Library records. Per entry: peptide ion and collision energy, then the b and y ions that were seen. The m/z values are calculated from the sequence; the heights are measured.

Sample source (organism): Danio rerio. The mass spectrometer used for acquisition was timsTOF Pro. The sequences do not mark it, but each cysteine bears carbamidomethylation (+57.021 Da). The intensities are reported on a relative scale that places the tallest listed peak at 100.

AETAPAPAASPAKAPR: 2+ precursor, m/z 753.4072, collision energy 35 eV
> 272.172 [49] [y2]
> 302.135 [15] [b3]
> 343.209 [53] [y3]
> 373.172 [20] [b4]
> 470.225 [43] [b5]
> 471.304 [90] [y4]
> 541.262 [49] [b6]
> 639.394 [47] [y6]
> 709.352 [40] [b8]
> 726.426 [82] [y7]
> 780.389 [100] [b9]
> 965.553 [68] [y10]
> 1036.590 [12] [y11]
> 1133.643 [47] [y12]

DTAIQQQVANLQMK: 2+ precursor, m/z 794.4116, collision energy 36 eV
> 278.153 [100] [y2]
> 288.119 [86] [b3]
> 401.203 [68] [b4]
> 406.212 [53] [y3]
> 519.296 [76] [y4]
> 633.339 [49] [y5]
> 657.320 [32] [b6]
> 704.376 [39] [y6]
> 785.379 [75] [b7]
> 803.444 [39] [y7]
> 884.447 [44] [b8]
> 931.503 [76] [y8]
> 955.484 [44] [b9]
> 1059.562 [56] [y9]
> 1187.620 [81] [y10]

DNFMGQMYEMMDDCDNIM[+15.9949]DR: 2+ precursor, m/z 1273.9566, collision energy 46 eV
> 377.146 [59] [b3]
> 437.181 [41] [y3]
> 508.186 [89] [b4]
> 550.265 [51] [y4]
> 565.208 [14] [b5]
> 664.308 [96] [y5]
> 693.266 [20] [b6]
> 779.335 [13] [y6]
> 824.307 [48] [b7]
> 939.366 [30] [y7]
> 987.370 [100] [b8]
> 1054.393 [42] [y8]
> 1116.412 [34] [b9]
> 1169.420 [39] [y9]
> 1247.453 [31] [b10]
> 1300.460 [25] [y10]
> 1431.501 [32] [y11]